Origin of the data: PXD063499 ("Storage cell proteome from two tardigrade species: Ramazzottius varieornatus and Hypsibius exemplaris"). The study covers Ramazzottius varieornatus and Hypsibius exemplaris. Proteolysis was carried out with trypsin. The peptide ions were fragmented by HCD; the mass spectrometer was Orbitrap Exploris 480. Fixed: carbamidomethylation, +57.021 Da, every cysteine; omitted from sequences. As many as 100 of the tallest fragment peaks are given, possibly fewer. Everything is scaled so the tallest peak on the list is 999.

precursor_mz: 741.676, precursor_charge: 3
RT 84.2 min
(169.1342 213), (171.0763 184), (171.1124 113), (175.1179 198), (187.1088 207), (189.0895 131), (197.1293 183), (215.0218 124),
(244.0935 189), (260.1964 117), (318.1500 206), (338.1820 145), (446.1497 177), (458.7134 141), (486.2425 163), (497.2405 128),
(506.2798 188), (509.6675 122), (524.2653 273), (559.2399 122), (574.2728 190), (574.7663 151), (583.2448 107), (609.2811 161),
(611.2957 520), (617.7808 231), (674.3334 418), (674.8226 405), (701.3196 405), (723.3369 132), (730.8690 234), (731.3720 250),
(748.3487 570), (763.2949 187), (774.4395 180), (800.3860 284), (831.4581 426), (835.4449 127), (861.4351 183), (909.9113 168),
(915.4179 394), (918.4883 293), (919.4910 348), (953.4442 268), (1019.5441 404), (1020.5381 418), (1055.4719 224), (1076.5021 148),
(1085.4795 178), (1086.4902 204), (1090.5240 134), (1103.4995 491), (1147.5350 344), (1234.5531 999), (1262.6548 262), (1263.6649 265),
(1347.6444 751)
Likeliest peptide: IGM[Oxidation]SDDQILSGNDIHSWYR
Est. probability: 99%
Modifications: oxidation on M3; Intensity explained: 49%; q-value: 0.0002; Taxon: Ramazzottius varieornatus; Measured neutral mass: 2222.006 Da; Stretches of unproven order: D5-Q7, N12-D13
Explained peaks:
b2+	171.1124
y1+	175.1179
int. DQ	244.0935
b3+	318.1500
y2+	338.1820
int. SDDQ	446.1497
y3+	524.2653
y9++	574.2728
y10-NH3++	609.2811
y4+	611.2957
y10++	617.7808
y11++	674.3334
y12++	730.8690
y12++ isotope	731.3720
y5+	748.3487
b7+	763.2949
y6+	861.4351
y15++	909.9113
y16++	953.4442
y18++	1055.4719
b10+	1076.5021
y8+	1090.5240
y9+	1147.5350
y10+	1234.5531
y11+	1347.6444